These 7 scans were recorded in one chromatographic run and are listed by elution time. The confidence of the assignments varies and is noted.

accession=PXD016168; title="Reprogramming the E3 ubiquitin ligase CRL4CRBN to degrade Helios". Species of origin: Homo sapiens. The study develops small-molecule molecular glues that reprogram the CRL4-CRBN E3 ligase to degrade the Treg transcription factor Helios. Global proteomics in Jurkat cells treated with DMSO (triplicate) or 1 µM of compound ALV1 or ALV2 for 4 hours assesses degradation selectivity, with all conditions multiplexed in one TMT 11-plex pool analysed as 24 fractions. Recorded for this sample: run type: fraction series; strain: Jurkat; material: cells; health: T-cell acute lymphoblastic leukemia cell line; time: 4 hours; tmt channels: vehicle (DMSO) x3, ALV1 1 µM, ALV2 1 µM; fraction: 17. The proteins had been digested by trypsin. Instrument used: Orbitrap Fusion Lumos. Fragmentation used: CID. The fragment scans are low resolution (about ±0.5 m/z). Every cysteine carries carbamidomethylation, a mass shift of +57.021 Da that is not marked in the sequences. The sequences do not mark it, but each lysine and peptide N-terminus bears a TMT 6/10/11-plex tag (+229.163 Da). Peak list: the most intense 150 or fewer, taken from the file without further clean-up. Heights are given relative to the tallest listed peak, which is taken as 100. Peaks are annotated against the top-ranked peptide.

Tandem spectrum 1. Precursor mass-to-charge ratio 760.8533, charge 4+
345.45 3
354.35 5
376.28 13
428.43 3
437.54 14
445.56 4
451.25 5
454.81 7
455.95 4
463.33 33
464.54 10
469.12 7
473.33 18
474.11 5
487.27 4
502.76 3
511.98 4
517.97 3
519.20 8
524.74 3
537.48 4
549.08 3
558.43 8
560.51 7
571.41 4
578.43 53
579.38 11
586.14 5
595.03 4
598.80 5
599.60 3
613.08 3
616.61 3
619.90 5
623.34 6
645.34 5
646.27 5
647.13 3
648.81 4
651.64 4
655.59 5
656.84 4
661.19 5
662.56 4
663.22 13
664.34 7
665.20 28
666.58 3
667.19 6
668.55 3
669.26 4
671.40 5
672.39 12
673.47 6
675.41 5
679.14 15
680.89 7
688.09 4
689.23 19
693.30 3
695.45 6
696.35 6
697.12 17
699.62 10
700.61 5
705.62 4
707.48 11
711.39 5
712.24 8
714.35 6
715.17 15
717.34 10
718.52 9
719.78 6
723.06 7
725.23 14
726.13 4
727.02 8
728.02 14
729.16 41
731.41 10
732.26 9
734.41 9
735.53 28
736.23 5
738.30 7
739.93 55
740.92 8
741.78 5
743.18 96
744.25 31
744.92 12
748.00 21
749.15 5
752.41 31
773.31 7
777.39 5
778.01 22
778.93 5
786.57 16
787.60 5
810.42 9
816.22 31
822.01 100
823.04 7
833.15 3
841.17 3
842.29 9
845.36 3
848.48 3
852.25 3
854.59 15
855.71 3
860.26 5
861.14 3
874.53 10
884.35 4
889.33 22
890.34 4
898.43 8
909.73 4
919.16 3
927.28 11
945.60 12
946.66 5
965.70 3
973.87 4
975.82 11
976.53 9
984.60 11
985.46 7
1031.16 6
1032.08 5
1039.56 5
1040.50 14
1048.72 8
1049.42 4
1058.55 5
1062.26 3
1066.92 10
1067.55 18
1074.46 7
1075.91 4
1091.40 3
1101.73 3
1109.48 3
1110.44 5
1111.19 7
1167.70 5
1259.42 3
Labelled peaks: 376.28 is y(1) +K, 463.33 is y(2) +S, 578.43 is y(3) +D, 707.48 is y(4) +E, 729.16 is y(11)++, 984.60 is y(16)++, 1048.72 is y(17)++ +Q, 699.62 is y(17)+++, 558.43 is b(3) +TLN, 672.39 is b(5) +GG, 874.53 is b(7) +SD, 945.60 is b(8) +A, 1066.92 is b(19)++, 735.53 is b(13)-H2O++, 731.41 is a(6), 927.28 is y(15)++ or b(8)-H2O, 579.38 is y(3) iso1, 673.47 is b(5) iso1, 946.66 is b(8) iso1
Proposed sequence: TLNGGSDAQDGNQPQHN(-nh3)GESNEDSK
Probability correct: 45%
Competing matches: TLNGGSDAQDGNQPQ(-nh3)HNGESNEDSK (15%); TLNGGSDAQDGN(-nh3)QPQHNGESNEDSK (5%); another sequence or form (35%)
These differ only in where the modification sits.

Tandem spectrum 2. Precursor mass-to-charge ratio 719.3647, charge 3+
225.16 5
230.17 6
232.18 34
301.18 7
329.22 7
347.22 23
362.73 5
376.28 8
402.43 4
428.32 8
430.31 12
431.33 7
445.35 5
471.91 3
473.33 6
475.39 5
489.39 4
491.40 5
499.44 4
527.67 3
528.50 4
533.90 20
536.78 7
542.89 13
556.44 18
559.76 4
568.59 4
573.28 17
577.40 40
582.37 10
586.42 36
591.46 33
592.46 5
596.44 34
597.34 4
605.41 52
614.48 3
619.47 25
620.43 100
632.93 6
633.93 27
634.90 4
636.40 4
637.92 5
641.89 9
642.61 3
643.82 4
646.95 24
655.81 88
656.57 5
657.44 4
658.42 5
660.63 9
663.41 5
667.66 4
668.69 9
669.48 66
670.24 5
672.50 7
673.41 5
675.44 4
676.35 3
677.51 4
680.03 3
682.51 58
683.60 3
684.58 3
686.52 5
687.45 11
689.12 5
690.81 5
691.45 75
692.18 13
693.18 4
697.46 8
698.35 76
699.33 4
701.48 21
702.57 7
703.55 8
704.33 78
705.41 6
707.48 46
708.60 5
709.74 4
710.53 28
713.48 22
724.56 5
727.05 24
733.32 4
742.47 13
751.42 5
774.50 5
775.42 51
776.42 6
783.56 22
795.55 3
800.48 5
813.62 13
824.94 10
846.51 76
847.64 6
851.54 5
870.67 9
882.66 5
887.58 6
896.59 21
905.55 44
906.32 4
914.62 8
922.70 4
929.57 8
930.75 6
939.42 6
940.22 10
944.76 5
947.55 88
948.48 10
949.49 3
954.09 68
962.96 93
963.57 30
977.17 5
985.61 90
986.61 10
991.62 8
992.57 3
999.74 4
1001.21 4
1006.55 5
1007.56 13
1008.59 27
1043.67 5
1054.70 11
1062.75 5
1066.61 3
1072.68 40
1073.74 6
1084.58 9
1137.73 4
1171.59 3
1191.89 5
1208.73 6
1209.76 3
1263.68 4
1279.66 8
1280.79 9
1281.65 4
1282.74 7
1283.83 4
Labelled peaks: 232.18 is y(2) +GR, 347.22 is y(3) +D, 591.46 is y(5) +T(fo)D, 704.33 is y(6) +L, 775.42 is y(7) +A, 846.51 is y(8) +A, 947.55 is y(9) +T, 1084.58 is y(10) +H, 542.89 is y(10)++, 1171.59 is y(11) +S, 586.42 is y(11)++, 751.42 is y(15)++, 428.32 is b(2) +VV, 556.44 is b(3) +Q, 813.62 is b(6) +VSA, 870.67 is b(7) +G, 985.61 is b(8) +D, 1072.68 is b(9) +S, 605.41 is b(10)++ +H, 655.81 is b(11)++ +T, 691.45 is b(12)++ +A, 727.05 is b(13)++ +A, 783.56 is b(14)++ +L, 905.55 is b(16)++ +T(fo)D, 962.96 is b(17)++ +D, 991.62 is b(18)++ +G, 573.28 is y(5)-H2O, 687.45 is y(6)-NH3, 929.57 is y(9)-H2O, 533.90 is y(10)-H2O++, 724.56 is b(5)-H2O, 795.55 is b(6)-H2O, 1054.70 is b(9)-H2O, 596.44 is b(10)-H2O++, 646.95 is b(11)-H2O++, 682.51 is b(12)-H2O++, 896.59 is b(16)-H2O++, 954.09 is b(17)-H2O++, 577.40 is y(17)+++ or y(11)-H2O++, 742.47 is b(5) or y(15)-H2O++, 713.48 is precursor-H2O+++, 592.46 is y(5) iso1, 705.41 is y(6) iso1, 776.42 is y(7) iso1, 847.64 is y(8) iso1, 930.75 is y(9)-H2O iso1, 948.48 is y(9) iso1, 986.61 is b(8) iso1, 1073.74 is b(9) iso1
Proposed sequence: VVQVSAGDSHTAALT(fo)DDGR
Probability correct: 90%
Competing matches: none in contention
Stretches of unproven order: V1-V2, S5-A6, T15-D16

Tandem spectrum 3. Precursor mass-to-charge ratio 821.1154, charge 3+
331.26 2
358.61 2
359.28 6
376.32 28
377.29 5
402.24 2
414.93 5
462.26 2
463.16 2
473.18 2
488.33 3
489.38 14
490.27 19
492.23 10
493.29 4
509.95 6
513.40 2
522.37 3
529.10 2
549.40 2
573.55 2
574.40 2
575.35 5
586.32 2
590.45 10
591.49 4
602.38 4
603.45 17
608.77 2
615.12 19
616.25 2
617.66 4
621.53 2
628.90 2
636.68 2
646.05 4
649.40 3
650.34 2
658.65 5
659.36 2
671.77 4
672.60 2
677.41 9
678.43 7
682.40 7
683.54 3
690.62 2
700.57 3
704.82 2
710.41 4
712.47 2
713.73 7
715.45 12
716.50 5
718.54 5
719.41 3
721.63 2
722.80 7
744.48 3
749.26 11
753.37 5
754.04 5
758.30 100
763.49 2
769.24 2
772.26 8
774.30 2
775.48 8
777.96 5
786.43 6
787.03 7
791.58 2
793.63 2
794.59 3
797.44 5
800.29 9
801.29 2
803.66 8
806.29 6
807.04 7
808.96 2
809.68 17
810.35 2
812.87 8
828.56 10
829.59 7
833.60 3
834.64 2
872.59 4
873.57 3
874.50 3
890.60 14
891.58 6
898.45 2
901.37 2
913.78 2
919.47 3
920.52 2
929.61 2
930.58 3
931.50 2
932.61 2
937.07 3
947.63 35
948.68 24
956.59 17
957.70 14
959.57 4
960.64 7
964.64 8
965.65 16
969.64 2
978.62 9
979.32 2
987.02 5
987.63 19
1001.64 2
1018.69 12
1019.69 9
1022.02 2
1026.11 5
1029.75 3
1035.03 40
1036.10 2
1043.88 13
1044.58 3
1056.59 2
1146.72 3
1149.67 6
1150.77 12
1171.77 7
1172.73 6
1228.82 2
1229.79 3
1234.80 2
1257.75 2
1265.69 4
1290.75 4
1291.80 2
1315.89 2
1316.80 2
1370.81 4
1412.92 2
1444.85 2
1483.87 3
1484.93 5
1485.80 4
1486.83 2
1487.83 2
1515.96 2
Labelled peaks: 376.32 is y(1) +K, 489.38 is y(2) +L, 590.45 is y(3) +T, 718.54 is y(4) +Q, 833.60 is y(5) +S(fo), 890.60 is y(6) +G, 947.63 is y(7) +G, 1018.69 is y(8) +A, 1146.72 is y(9) +Q, 1290.75 is y(11) +GS, 331.26 is b(1) +T, 602.38 is b(4) +AAE, 715.45 is b(5) +L, 828.56 is b(6) +L, 956.59 is b(7) +Q, 1171.77 is b(9) +SQ, 615.12 is b(10)++ +G, 758.30 is b(13)++ +SQA, 1043.88 is b(19)++, 929.61 is y(7)-H2O, 377.29 is y(1) iso1, 591.49 is y(3) iso1, 716.50 is b(5) iso1, 719.41 is y(4) iso1, 829.59 is b(6) iso1, 834.64 is y(5) iso1, 891.58 is y(6) iso1, 948.68 is y(7) iso1, 1019.69 is y(8) iso1, 1172.73 is b(9) iso1, 1291.80 is y(11) iso1
Proposed sequence: TAAELLQSQGSQAGGS(fo)QTLK
Probability correct: 90%
Competing matches: none in contention
Stretches of unproven order: A2-E4, S8-Q9

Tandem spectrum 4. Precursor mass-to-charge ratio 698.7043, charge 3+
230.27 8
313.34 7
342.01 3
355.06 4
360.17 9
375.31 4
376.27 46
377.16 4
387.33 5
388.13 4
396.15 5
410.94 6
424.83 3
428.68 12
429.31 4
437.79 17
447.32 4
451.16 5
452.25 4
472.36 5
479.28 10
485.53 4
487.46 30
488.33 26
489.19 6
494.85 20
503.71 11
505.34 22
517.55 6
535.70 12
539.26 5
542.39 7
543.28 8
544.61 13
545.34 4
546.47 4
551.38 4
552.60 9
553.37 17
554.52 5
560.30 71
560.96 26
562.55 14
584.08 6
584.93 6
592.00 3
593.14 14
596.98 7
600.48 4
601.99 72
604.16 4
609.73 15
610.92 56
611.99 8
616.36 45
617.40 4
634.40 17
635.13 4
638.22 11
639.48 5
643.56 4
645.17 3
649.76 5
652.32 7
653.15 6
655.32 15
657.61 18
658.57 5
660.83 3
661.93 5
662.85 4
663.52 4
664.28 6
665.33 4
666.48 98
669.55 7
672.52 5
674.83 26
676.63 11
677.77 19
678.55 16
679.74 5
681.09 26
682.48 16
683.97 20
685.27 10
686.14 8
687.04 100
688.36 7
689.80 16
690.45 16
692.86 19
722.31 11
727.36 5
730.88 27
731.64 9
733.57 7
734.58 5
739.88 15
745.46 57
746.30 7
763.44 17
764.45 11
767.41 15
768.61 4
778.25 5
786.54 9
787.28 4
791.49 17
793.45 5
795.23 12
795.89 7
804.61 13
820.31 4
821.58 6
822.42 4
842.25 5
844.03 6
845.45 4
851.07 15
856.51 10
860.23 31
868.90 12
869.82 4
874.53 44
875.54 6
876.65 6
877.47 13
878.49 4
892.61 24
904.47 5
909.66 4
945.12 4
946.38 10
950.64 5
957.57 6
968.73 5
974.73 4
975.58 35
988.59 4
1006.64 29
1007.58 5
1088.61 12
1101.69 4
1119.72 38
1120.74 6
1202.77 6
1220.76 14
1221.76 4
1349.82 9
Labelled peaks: -
Proposed sequence: no reliable match

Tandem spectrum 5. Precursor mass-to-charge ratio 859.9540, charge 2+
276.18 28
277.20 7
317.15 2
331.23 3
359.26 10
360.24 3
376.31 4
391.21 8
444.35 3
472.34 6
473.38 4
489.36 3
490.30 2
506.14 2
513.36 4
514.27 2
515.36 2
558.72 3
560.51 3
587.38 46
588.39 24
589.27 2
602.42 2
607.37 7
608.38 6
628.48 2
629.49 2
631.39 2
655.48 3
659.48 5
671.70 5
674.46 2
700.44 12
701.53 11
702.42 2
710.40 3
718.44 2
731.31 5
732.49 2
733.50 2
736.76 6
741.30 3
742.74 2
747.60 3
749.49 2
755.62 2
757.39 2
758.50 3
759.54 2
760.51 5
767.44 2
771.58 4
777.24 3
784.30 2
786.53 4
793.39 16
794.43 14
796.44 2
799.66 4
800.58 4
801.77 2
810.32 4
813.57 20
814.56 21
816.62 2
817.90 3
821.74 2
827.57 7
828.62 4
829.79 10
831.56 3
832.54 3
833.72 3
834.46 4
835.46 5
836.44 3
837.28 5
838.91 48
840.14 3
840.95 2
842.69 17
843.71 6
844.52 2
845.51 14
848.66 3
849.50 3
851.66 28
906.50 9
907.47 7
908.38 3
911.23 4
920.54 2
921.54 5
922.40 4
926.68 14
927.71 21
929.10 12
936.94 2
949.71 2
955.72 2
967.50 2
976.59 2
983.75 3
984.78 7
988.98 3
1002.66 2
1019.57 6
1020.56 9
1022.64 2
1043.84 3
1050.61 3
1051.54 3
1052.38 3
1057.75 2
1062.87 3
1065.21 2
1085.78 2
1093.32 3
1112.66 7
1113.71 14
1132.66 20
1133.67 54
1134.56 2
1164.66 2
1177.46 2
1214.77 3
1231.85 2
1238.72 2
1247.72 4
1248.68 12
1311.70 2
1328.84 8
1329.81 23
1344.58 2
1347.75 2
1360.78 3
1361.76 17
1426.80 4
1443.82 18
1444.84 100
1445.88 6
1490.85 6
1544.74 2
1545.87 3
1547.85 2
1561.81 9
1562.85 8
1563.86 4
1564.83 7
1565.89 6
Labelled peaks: 276.18 is y(2) +TR, 391.21 is y(3) +D, 607.37 is y(5) +TD, 793.39 is y(7) +GQ(deam), 906.50 is y(8) +L, 1019.57 is y(9) +L, 1132.66 is y(10) +L, 1247.72 is y(11) +D, 1360.78 is y(12) +I, 359.26 is b(1) +E, 472.34 is b(2) +I, 587.38 is b(3) +D, 700.44 is b(4) +L, 813.57 is b(5) +L, 926.68 is b(6) +L, 983.75 is b(7) +G, 1112.66 is b(8) +Q(deam), 1328.84 is b(10) +TD, 1443.82 is b(11) +D, 1544.74 is b(12) +T, 718.44 is y(6)-H2O, 1311.70 is b(10)-NH3, 1426.80 is b(11)-NH3, 331.23 is a(1), 444.35 is a(2), 360.24 is b(1) iso1, 588.39 is b(3) iso1, 907.47 is y(8) iso1
Proposed sequence: EIDLLLGQ(deam)TDDTR
Probability correct: 98%
Competing matches: none in contention
Stretches of unproven order: T9-D10

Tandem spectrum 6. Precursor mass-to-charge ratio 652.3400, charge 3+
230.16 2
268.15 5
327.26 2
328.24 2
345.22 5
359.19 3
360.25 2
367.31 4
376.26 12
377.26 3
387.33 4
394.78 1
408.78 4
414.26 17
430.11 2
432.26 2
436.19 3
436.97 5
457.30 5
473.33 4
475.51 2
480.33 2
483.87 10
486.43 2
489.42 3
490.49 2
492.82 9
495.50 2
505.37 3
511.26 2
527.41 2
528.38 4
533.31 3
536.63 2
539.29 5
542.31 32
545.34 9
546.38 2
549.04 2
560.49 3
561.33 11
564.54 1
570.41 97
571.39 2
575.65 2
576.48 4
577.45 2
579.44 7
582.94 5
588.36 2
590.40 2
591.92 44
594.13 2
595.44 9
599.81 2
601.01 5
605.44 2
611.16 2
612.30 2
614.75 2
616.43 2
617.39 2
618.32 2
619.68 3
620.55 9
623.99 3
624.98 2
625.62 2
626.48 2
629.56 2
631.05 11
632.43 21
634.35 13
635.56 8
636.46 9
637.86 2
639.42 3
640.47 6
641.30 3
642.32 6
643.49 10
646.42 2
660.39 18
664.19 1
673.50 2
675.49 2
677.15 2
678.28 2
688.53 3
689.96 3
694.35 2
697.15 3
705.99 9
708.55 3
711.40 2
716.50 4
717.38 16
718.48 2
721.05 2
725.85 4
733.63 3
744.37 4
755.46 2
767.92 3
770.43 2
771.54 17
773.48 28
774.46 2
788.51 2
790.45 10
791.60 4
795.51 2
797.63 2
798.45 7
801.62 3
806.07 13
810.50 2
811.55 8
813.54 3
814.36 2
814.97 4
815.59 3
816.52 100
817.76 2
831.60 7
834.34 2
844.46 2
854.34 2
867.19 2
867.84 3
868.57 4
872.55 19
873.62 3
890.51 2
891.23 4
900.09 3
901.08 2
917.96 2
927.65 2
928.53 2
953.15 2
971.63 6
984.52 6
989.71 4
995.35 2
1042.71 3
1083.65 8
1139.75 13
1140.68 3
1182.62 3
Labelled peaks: 345.22 is y(3) +GLR, 414.26 is y(4) +S(-h2o), 545.34 is y(5) +M, 773.48 is y(7) +ID, 872.55 is y(8) +V, 971.63 is y(9) +V, 1042.71 is y(10) +A, 1139.75 is y(11) +P, 570.41 is y(11)++, 717.38 is b(5), 816.52 is b(6) +V, 984.52 is b(8) +PA, 492.82 is b(8)++, 1083.65 is b(9) +V, 542.31 is b(9)++, 1182.62 is b(10) +V, 591.92 is b(10)++, 705.99 is b(12)++ +ID, 771.54 is b(13)++ +M, 806.07 is b(14)++ +S(-h2o), 528.38 is y(5)-NH3, 798.45 is b(6)-H2O, 483.87 is b(8)-H2O++, 632.43 is a(4), 660.39 is y(6) or b(4), 546.38 is y(5) iso1, 718.48 is b(5) iso1, 774.46 is y(7) iso1, 873.62 is y(8) iso1, 1140.68 is y(11) iso1
Proposed sequence: GDEEGVPAVVIDMS(-h2o)GLR
Probability correct: 90%
Competing matches: none in contention
Stretches of unproven order: G1-G5, I11-D12, G15-R17

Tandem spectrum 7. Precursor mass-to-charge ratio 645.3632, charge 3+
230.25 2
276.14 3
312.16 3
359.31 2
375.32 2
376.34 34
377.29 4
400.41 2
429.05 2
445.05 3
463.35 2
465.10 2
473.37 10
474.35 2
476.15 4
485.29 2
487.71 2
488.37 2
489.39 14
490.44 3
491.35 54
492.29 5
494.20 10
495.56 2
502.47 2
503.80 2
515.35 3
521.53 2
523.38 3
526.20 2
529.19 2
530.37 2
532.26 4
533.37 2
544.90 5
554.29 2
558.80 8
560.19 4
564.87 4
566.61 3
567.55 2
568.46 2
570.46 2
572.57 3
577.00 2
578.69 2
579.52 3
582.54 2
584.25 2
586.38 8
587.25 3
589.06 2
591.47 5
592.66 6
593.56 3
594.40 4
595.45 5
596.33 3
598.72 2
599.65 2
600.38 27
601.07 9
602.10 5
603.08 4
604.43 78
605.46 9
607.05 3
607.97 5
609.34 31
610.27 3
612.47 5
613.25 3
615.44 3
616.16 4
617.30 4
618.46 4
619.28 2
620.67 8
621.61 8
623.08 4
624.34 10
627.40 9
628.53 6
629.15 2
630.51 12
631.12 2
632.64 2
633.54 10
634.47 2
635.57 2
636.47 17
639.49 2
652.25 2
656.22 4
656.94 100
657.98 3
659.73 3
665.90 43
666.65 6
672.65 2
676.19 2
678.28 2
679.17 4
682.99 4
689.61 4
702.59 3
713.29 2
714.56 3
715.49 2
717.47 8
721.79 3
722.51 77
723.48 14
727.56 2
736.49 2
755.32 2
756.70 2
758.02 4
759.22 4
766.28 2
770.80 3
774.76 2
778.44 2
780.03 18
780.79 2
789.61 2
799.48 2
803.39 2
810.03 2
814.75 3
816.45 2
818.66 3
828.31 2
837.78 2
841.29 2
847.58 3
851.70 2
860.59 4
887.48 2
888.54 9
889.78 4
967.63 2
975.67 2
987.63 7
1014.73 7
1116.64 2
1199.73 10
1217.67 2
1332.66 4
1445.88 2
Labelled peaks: 376.34 is y(1) +K, 491.35 is y(2) +D, 604.43 is y(3) +L, 717.47 is y(4) +I, 818.66 is y(5) +T, 630.51 is b(4), 888.54 is b(6) +Q(deam)E, 987.63 is b(7) +V, 494.20 is b(7)++, 1116.64 is b(8) +E, 558.80 is b(8)++, 1217.67 is b(9) +T, 609.34 is b(9)++, 665.90 is b(10)++ +I, 722.51 is b(11)++ +L, 780.03 is b(12)++ +D, 586.38 is y(3)-H2O, 1199.73 is b(9)-H2O, 600.38 is b(9)-H2O++, 656.94 is b(10)-H2O++, 473.37 is a(3) or y(2)-H2O, 377.29 is y(1) iso1, 492.29 is y(2) iso1, 587.25 is y(3)-H2O iso1, 605.46 is y(3) iso1
Proposed sequence: GLTEQ(deam)EVETILDK
Probability correct: 95%
Competing matches: none in contention
Stretches of unproven order: G1-E4, Q5-E6